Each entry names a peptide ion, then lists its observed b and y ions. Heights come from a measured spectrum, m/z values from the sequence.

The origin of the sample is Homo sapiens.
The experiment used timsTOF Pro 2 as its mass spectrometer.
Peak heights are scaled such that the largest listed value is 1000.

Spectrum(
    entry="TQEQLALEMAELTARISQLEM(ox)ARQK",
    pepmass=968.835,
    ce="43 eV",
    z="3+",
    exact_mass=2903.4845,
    Mz=[230.114, 359.156, 487.215, 600.299, 671.336, 723.896, 784.420, 830.962, 895.483, 913.463, 931.002, 943.488, 996.522, 1061.043, 1117.585, 1153.104, 1209.646, 1273.675, 1338.196, 1446.785],
    I=[517, 469, 599, 490, 823, 272, 619, 442, 497, 156, 959, 810, 708, 497, 517, 694, 1000, 75, 503, 775],
    assignment=["b2", "b3", "b4", "b5", "b6", "y12++", "b7", "y14++", "y15++", "b8", "y16++", "b17++", "y17++", "y18++", "y19++", "y20++", "y21++", "y22++", "y23++", "y12"]
)

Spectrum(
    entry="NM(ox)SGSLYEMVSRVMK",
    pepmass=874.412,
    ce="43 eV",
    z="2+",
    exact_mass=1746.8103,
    Mz=[262.086, 278.153, 349.118, 493.171, 606.255, 620.355, 719.423, 850.464, 898.361, 979.506, 1029.402, 1142.570, 1255.654, 1371.603, 1399.707, 1470.672, 1486.739],
    I=[649, 825, 833, 456, 631, 597, 938, 386, 693, 807, 1000, 684, 790, 693, 649, 404, 491],
    assignment=["b2", "y2", "b3", "b5", "b6", "y5", "y6", "y7", "b8", "y8", "b9", "y9", "y10", "b12", "y12", "b13", "y13"]
)

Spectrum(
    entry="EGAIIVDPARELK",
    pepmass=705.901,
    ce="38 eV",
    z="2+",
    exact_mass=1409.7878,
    Mz=[258.108, 260.197, 371.193, 389.239, 484.277, 583.345, 698.372, 713.430, 828.457, 927.526, 1040.610, 1151.605, 1153.694, 1224.731, 1264.690],
    I=[882, 667, 500, 188, 340, 69, 472, 1000, 667, 465, 868, 451, 271, 76, 646],
    assignment=["b3", "y2", "b4", "y3", "b5", "b6", "b7", "y6", "y7", "y8", "y9", "b11", "y10", "y11", "b12"]
)

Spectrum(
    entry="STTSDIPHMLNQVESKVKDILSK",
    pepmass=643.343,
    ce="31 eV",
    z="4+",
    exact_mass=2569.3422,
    Mz=[401.755, 460.313, 573.840, 575.340, 663.311, 687.404, 744.425, 800.967, 802.503, 820.883, 839.389, 935.017, 983.543, 1146.673, 1197.557],
    I=[514, 423, 1000, 154, 846, 869, 703, 668, 223, 257, 423, 406, 714, 246, 366],
    assignment=["y7++", "y4", "y10++", "y5", "b12++", "y12++", "y13++", "y14++", "y7", "b15++", "b8", "y16++", "y17++", "y10", "b11"]
)

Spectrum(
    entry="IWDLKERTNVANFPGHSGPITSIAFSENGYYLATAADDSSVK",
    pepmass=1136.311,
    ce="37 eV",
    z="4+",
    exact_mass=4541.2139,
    Mz=[650.299, 721.336, 792.373, 893.421, 964.458, 1077.542, 1156.611, 1240.606],
    I=[564, 718, 641, 581, 453, 564, 1000, 581],
    assignment=["y6", "y7", "y8", "y9", "y10", "y11", "b9", "y12"]
)

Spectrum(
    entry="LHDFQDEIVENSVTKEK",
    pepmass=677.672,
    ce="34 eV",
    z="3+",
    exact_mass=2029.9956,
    Mz=[321.156, 404.250, 505.298, 517.280, 604.366, 695.857, 714.326, 759.886, 805.441, 833.420, 885.374, 890.934, 934.484, 998.458, 1033.552, 1097.526, 1146.636],
    I=[579, 447, 756, 592, 697, 204, 487, 1000, 619, 869, 322, 717, 362, 796, 710, 546, 460],
    assignment=["b5++", "y3", "y4", "y9++", "y5", "y12++", "b12++", "y13++", "y7", "y14++", "b7", "y15++", "y8", "b8", "y9", "b9", "y10"]
)

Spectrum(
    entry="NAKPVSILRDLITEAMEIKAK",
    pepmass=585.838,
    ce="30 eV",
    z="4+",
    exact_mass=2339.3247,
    Mz=[218.150, 346.245, 360.210, 411.235, 459.329, 460.250, 490.306, 510.303, 510.773, 547.819, 588.372, 597.336, 604.362, 660.904, 710.420, 711.427, 719.412, 775.949, 790.449, 811.467, 815.963, 872.505, 876.987, 916.021, 919.492, 941.509, 1020.539, 1207.716],
    I=[294, 240, 266, 320, 633, 323, 500, 250, 490, 396, 566, 294, 468, 374, 503, 348, 1000, 386, 291, 722, 358, 206, 348, 240, 218, 301, 199, 307],
    assignment=["y2", "y3", "y6++", "b4", "y4", "y8++", "b9++", "b5", "y9++", "b10++", "y5", "b6", "b11++", "b12++", "b7", "b13++", "y6", "b14++", "y7", "b15++", "y14++", "y15++", "b16++", "y16++", "y8", "b17++", "y9", "b11"]
)